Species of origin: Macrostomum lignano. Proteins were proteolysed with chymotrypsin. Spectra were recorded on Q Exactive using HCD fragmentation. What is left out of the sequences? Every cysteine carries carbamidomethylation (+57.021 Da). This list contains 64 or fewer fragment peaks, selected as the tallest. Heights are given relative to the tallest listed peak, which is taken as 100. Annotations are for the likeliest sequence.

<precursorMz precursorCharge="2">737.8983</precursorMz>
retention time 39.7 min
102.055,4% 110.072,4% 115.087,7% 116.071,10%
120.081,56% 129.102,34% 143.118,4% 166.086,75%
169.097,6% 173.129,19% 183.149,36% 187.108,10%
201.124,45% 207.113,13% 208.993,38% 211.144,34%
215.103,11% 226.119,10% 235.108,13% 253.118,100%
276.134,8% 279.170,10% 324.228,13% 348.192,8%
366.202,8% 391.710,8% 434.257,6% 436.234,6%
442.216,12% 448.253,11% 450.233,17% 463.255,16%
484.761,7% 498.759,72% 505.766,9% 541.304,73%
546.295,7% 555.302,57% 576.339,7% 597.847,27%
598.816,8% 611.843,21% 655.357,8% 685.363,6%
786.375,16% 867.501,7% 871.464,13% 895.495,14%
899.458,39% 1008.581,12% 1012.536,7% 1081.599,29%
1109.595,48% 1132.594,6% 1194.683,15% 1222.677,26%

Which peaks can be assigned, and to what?
ion	m/z
F immonium	120.081
y1	166.086
internal LS-CO	173.129
internal LP-CO	183.149
a2	187.108
internal LS	201.124
internal LP	211.144
b2	215.103
y2-H2O	235.108
y2	253.118
internal LPI	324.228
y3-H2O	348.192
y3	366.202
b8^2+	450.233
b9^2+	498.759
b10-H2O^2+	546.295
b10^2+	555.302
y5	576.339
b11^2+	611.843
b12^2+	655.357
b7	786.375
a8	871.464
b8	899.458
a10	1081.599
b10	1109.595
y10	1132.594
a11	1194.683
b11	1222.677

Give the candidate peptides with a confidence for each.
VDKGDRDLPILSF
Match confidence: secure

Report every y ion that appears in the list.
y1, y2, y3, y5 and y10.

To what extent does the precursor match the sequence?
Error in ppm: -0.5 (calculated m/z 737.8986).

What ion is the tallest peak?
The ion y2 gives the peak at m/z 253.118; it corresponds to the last 2 residues (SF), charge 1+.